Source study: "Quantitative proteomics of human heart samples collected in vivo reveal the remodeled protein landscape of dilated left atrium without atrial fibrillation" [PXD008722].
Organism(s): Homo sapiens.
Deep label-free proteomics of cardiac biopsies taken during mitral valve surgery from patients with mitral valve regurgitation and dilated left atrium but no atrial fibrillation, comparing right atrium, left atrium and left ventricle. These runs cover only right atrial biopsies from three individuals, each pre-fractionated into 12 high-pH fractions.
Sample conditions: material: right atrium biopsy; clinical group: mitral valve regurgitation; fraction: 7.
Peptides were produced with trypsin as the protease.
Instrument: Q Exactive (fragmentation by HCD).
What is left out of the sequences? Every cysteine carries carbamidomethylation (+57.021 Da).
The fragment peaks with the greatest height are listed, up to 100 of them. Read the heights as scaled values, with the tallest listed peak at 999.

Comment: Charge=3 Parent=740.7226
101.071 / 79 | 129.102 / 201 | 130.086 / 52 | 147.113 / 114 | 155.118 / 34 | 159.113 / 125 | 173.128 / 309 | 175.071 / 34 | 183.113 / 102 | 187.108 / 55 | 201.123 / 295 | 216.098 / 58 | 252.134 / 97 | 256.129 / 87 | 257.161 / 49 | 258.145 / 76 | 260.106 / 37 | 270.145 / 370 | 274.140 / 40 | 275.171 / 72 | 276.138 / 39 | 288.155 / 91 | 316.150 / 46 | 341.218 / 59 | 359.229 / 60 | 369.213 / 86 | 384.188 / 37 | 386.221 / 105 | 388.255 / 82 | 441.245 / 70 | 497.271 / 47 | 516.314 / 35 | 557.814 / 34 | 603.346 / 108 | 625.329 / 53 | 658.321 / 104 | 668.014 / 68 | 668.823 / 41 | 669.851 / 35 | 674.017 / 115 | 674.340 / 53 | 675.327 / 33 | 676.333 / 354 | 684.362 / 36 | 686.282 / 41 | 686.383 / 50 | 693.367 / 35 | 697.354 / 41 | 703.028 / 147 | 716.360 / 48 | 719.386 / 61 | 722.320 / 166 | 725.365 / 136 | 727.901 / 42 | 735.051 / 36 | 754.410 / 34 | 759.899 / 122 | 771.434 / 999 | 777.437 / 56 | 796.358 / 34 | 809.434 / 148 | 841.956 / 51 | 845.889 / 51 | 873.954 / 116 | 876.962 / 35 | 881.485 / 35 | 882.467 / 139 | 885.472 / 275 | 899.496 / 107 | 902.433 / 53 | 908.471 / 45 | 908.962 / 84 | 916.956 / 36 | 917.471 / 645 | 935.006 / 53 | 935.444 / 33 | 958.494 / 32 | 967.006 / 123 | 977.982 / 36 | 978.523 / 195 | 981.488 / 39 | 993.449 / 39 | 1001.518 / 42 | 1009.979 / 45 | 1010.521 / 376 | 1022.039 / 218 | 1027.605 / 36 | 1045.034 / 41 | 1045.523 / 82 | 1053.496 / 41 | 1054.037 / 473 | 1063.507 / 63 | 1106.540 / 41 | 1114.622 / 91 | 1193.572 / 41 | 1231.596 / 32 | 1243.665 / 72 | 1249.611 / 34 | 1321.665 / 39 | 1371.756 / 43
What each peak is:
y1 +K 147.113
y2 +Q 275.171
y3 +L 388.255
y4 +Q 516.314
y5 +S 603.346
y7 +PA 771.434
y7^2+ 386.221
y8 +Q 899.496
y10 +SK 1114.622
y10^2+ 557.814
y11 +E 1243.665
y12 +K 1371.756
y12^2+ 686.383
y13^2+ +M[Oxidation] 759.899
y14^2+ +V 809.434
y15^2+ +E 873.954
y16^2+ +S 917.471
y17^2+ +V 967.006
y18^2+ +S 1010.521
y18^3+ 674.017
y19^2+ +S 1054.037
y19^3+ 703.028
b2 +IS 201.123
b3 +S 288.155
b10 1106.540
b11 +S 1193.572
b12 +K 1321.665
b13^2+ +Q 725.365
b17^2+ 916.956
y1-H2O 129.102
y1-NH3 130.086
y2-H2O 257.161
y2-NH3 258.145
y7-NH3 754.410
y8-H2O 881.485
y8-NH3 882.467
y8-H2O^2+ 441.245
y13-CH4SO^2+ 727.901
y14-CH4SO^2+ 777.437
y15-CH4SO^2+ 841.956
y16-CH4SO^2+ 885.472
y16-H2O^2+ 908.471
y16-NH3^2+ 908.962
y17-CH4SO^2+ 935.006
y17-NH3^2+ 958.494
y18-CH4SO^2+ 978.523
y18-H2O^2+ 1001.518
y19-CH4SO^2+ 1022.039
y19-H2O^2+ 1045.034
y19-NH3^2+ 1045.523
b2-H2O 183.113
b3-H2O 270.145
b4-H2O 369.213
b7-H2O 684.362
b13-H2O^2+ 716.360
a2 173.128
prec-CH4SO^3+ 719.386
prec-NH3^3+ 735.051
SV-CO internal 159.113
SS internal 175.071
SV internal 187.108
SQ internal 216.098
PAS internal 256.129
SSV internal 274.140
M[Oxidation]K internal 276.138
VSE internal 316.150
QPAS internal 384.188
PASQL internal 497.271
PASQLQ internal 625.329
immonium Q 101.071
Top candidate: ISSVSEVM[Oxidation]KESKQPASQLQK [0.99]
Modified residues: oxidation on M8 | Chemical formula: C93H162N26O34S | Matched intensity: 82% | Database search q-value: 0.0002 | Protein match: MICOS complex subunit MIC60 (IMMT, Q16891) | Protein positions: 111-130 | Organism: Homo sapiens | Observed mass: 2219.146 Da | Stretches of unproven order: P14-A15